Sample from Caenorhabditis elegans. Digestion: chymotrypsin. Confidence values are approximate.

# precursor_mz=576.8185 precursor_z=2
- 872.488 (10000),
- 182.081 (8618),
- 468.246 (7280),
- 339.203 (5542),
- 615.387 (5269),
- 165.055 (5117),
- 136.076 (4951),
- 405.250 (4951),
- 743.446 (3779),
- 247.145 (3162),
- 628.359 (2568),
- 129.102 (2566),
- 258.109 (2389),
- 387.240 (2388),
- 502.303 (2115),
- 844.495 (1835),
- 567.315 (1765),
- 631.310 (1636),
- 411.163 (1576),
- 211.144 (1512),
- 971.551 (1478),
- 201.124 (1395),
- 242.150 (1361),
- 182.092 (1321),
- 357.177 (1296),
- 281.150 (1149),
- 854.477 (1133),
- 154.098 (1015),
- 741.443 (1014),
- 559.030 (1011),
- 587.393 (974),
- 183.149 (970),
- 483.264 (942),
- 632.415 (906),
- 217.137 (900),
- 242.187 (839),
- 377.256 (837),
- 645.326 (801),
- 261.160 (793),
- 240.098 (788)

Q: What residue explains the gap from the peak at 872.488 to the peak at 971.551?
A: The observed gap, 99.063, agrees with the residue mass of valine (V), 99.068.

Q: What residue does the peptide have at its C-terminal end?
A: Y = tyrosine.

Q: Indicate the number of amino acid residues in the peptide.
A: 9 residues.

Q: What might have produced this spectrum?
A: KLYPLQEVY [99%]

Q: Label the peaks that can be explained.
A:
182.081,y1
281.150,y2
242.187,b2
405.250,b3
502.303,b4
615.387,b5
743.446,b6
872.488,b7
971.551,b8
387.240,b3-18
854.477,b7-18
377.256,a3
587.393,a5
844.495,a7
183.149,PL-28 internal
211.144,PL internal
240.098,QE-18 internal
242.150,LQ internal
258.109,QE internal
339.203,PLQ internal
357.177,QEV internal
468.246,PLQE internal
567.315,PLQEV internal
136.076,Imm-Y

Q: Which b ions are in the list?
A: b2, b3, b4, b5, b6, b7 and b8.

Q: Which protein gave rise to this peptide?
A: Small ribosomal subunit protein eS1 (rps-3A, P48154), residues 201 to 209.

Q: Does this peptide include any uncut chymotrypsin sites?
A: The chain stayed uncut after L2 and L5, which makes 2.